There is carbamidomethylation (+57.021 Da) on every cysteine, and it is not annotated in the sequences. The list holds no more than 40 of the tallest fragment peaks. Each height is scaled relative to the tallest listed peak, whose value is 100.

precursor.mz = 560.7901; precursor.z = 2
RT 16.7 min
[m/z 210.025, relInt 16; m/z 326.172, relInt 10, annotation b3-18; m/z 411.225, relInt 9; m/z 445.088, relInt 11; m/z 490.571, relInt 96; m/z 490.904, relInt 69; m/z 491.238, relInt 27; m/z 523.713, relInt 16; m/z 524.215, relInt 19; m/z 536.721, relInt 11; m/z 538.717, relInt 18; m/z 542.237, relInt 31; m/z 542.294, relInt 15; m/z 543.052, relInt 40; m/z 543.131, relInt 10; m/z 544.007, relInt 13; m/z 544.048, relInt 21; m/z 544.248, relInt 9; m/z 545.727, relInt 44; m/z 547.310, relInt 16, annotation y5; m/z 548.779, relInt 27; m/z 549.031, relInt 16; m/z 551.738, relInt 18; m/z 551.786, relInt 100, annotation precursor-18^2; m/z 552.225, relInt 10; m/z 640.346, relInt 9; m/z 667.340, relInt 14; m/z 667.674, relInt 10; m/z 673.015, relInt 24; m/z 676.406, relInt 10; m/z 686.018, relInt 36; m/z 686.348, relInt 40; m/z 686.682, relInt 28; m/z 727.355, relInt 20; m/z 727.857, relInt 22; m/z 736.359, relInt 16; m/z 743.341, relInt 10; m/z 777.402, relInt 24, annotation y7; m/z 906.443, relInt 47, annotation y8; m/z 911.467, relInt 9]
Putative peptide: LTETEIEASK (confidence 0.90)
Chemical formula: C47H81N11O20 | Calculated mass: 1119.5659 Da | Precursor mass error: -0.3 ppm | Matched intensity: 20% | Bond coverage: 3 of 9

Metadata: The sample is from Staphylococcus aureus. Sample conditions: strain: USA300 JE2; material: cells; medium: tryptic soy agar with 100 mM MgCl2; time: 24 h growth; extract: streptavidin enrichment of probe-labelled proteins. Enzyme used for proteolysis: trypsin. The fragmentation method was CID, and the measurements were made on LTQ Orbitrap.